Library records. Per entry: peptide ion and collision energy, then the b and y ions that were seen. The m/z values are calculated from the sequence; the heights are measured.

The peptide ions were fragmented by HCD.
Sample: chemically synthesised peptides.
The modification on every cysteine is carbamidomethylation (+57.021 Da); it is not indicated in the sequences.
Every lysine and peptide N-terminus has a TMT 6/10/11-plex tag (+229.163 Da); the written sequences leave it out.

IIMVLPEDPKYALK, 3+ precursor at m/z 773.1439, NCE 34
343.254 / 60 b1,
376.276 / 20 y1,
456.338 / 50 b2,
560.397 / 20 y3,
587.379 / 60 b3,
589.389 / 999 y6++,
646.903 / 20 y7++,
686.447 / 80 b4,
723.460 / 20 y4,
759.950 / 70 y9++,
797.986 / 10 b10++,
799.531 / 100 b5,
816.492 / 30 y10++,
866.026 / 10 y11++,
931.547 / 20 y12++,
988.089 / 20 y13++,
1140.654 / 70 b8

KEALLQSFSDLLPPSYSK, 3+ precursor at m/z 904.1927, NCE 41
358.739 / 90 b2++,
376.276 / 320 y1,
394.258 / 320 b3++,
405.732 / 170 y5++,
450.800 / 699 b4++,
454.258 / 360 y6++,
463.308 / 470 y2,
507.342 / 559 b5++,
571.371 / 749 b6++,
587.428 / 130 b1,
614.887 / 539 b7++,
626.371 / 340 y3,
688.421 / 100 b8++,
713.403 / 519 y4,
716.471 / 170 b2,
731.937 / 100 b9++,
787.508 / 210 b3,
789.451 / 969 b10++,
810.456 / 739 y5,
900.592 / 310 b4,
907.509 / 999 y6,
1013.676 / 190 b5,
1141.734 / 110 b6

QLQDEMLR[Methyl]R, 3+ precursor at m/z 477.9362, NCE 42
175.119 / 629 y1,
295.184 / 170 y4++,
345.236 / 20 y2,
358.229 / 999 b1,
359.705 / 420 y5++,
417.219 / 30 y6++,
471.313 / 370 b2,
481.248 / 40 y7++,
537.790 / 80 y8++,
599.371 / 130 b3,
629.345 / 40 b8++,
714.398 / 270 b4,
718.403 / 30 y5,
833.430 / 30 y6,
843.441 / 120 b5,
974.481 / 40 b6

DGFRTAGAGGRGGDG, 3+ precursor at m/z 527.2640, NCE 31
191.066 / 200 y2,
345.197 / 599 b1,
352.160 / 67 y9++,
353.198 / 932 b4++,
402.219 / 133 b2,
403.722 / 133 b5++,
439.240 / 400 b6++,
467.751 / 67 b7++,
503.269 / 200 b8++,
516.253 / 133 y12++,
518.232 / 67 y6,
531.780 / 133 b9++,
549.287 / 266 b3,
560.291 / 266 b10++,
575.253 / 533 y7,
618.297 / 999 y14++,
646.290 / 200 y8,
703.312 / 599 y9,
774.349 / 266 y10,
875.397 / 266 y11

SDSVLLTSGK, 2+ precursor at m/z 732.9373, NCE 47
317.202 / 180 b1,
376.276 / 240 y1,
432.229 / 999 b2,
433.297 / 190 y2,
519.261 / 969 b3,
520.329 / 210 y3,
618.330 / 659 b4,
621.377 / 200 y4,
731.414 / 410 b5,
734.461 / 90 y5,
844.498 / 80 b6,
847.545 / 50 y6,
945.545 / 20 b7,
1033.646 / 20 y8

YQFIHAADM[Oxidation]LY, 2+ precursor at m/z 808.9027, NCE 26
295.165 / 20 y2,
393.234 / 20 b1,
442.201 / 40 y3,
459.755 / 160 b5++,
495.274 / 170 b6++,
521.292 / 30 b2,
530.792 / 140 b7++,
557.228 / 20 y4,
588.306 / 619 b8++,
628.265 / 20 y5,
661.824 / 999 b9++,
668.361 / 90 b3,
699.302 / 40 y6,
718.366 / 539 b10++,
781.445 / 240 b4,
836.361 / 60 y7,
918.503 / 170 b5,
989.541 / 90 b6,
1060.578 / 40 b7,
1175.605 / 50 b8

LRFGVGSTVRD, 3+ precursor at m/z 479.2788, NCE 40
134.045 / 150 y1,
250.181 / 390 b2++,
290.146 / 100 y2,
343.254 / 240 b1,
389.214 / 120 y3,
430.271 / 80 b6++,
473.787 / 330 b7++,
490.262 / 250 y4,
524.311 / 599 b8++,
573.845 / 160 b9++,
577.294 / 160 y5,
634.315 / 999 y6,
733.384 / 150 y7,
790.405 / 210 y8,
937.474 / 140 y9,
946.567 / 60 b7,
1047.615 / 90 b8

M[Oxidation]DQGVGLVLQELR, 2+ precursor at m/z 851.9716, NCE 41
175.119 / 949 y1,
288.203 / 999 y2,
377.206 / 50 b1,
417.246 / 100 y3,
492.233 / 90 b2,
545.304 / 130 y4,
620.291 / 30 b3,
658.388 / 230 y5,
677.313 / 80 b4,
757.457 / 130 y6,
776.381 / 40 b5,
833.402 / 180 b6,
870.541 / 80 y7,
927.562 / 310 y8,
946.487 / 130 b7,
1026.631 / 90 y9,
1045.555 / 50 b8,
1083.652 / 260 y10,
1158.639 / 10 b9,
1211.711 / 609 y11,
1326.738 / 230 y12

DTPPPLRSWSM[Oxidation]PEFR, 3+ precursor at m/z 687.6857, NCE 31
175.119 / 272 y1,
322.187 / 999 y2,
345.197 / 272 b1,
446.245 / 272 b2,
503.798 / 182 b7++,
548.283 / 91 y4,
683.869 / 91 b10++,
757.387 / 182 b11++,
808.406 / 182 y13++,
858.930 / 182 y14++,
870.435 / 545 b13++,
943.969 / 91 b14++

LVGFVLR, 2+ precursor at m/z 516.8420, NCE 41
175.119 / 899 y1,
288.203 / 70 y2,
343.254 / 350 b1,
387.271 / 40 y3,
442.323 / 170 b2,
499.344 / 579 b3,
534.340 / 30 y4,
591.361 / 180 y5,
646.413 / 999 b4,
690.430 / 300 y6,
745.481 / 410 b5

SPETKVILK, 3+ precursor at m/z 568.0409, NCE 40
317.202 / 999 b1,
376.276 / 679 y1,
489.360 / 589 y2,
501.305 / 390 b5++,
529.889 / 80 y5++,
543.298 / 200 b3,
550.839 / 450 b6++,
580.413 / 310 y6++,
602.444 / 500 y3,
607.381 / 380 b7++,
644.345 / 80 b4,
644.934 / 50 y7++,
663.924 / 160 b8++,
693.460 / 939 y8++,
701.512 / 300 y4,
1100.672 / 20 b6,
1213.756 / 20 b7